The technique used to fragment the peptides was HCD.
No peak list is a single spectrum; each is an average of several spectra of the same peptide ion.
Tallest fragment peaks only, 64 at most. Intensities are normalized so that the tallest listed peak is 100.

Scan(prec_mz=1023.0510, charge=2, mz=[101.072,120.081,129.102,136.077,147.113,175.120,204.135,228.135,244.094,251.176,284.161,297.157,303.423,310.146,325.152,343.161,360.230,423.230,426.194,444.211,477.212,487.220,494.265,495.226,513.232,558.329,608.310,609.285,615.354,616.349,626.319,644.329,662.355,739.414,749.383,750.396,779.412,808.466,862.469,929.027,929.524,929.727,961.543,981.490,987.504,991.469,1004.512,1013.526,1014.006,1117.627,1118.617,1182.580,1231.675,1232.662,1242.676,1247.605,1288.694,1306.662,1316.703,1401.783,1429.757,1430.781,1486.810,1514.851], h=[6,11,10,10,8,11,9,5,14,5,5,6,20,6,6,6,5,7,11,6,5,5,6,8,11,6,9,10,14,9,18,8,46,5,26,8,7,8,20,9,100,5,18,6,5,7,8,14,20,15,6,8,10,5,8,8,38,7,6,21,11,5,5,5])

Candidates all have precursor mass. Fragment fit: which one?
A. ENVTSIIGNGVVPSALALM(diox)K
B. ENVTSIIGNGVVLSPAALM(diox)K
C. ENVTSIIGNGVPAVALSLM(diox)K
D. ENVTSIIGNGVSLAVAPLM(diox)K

Best fit: B
Matches among the b and y ions: 16 for A, 18 for B, 14 for C and 14 for D.

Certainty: 99%
What each peak is:
| m/z | ion |
|---|---|
| 662.355 | y6+ |
| 1288.694 | y13+ |
| 749.383 | y7+ |
| 1401.783 | y14+ |
| 862.469 | y8+ |
| 961.543 | y9+ |
| 626.319 | b6-H2O+ |
| 1117.627 | y11+ |
| 244.094 | b2+ |
| 426.194 | b4-H2O+ |
| 513.232 | b5-H2O+ |
| 129.102 | y1-H2O+ |
| 1231.675 | y12+ |
| 616.349 | y12++ |
| 644.329 | b6+ |
| 147.113 | y1+ |
| 750.396 | y7+ iso1 |
| 423.230 | y3+ |
| 444.211 | b4+ |
| 343.161 | b3+ |
| 1118.617 | y11+ iso1 |
| 494.265 | y4+ |
| 325.152 | b3-H2O+ |
| 310.146 | y2+ |
| 1232.662 | y12+ iso1 |
| 1514.851 | y15+ |